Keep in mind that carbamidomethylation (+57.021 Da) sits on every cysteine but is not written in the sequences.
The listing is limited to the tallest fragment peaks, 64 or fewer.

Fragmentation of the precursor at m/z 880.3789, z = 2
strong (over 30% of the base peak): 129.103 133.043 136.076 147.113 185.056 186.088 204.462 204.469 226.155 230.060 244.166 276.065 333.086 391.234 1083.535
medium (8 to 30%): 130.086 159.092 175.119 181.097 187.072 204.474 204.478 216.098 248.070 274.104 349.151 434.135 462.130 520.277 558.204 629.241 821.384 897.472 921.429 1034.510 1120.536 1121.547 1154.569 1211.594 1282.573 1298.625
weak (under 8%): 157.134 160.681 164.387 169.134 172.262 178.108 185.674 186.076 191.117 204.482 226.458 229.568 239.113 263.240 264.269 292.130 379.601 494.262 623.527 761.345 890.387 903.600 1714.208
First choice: CDGESGAGEYTIEFPK (0.99)
PTMs: only the fixed ones; Molecular formula: C75H110N18O29S; Calculated mass: 1758.7407 Da; Error: +1.5 ppm; Explained intensity: 58%; Bonds covered: 11 of 15; Peptide ends: one end was not made by the enzyme; Order not shown by the fragments: C1-D2, G8-E9, Y10-I12
Interpreted peaks:
129.10 y(1)-H2O
130.09 y(1)-NH3
133.04 a(1)
136.08 imm. Y
147.11 y(1)
186.09 int. GAG
187.07 int. GE
216.10 int. SGA
226.16 y(2)-H2O
244.17 y(2)
248.07 a(2)
274.10 int. GES
276.07 b(2)
333.09 b(3)
391.23 y(3)
434.14 a(4)
462.13 b(4)
520.28 y(4)
897.47 y(7)
1083.54 y(9)
1154.57 y(10)
1211.59 y(11)
1298.63 y(12)

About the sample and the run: Proteolysis was carried out with trypsin. The instrument was Q Exactive.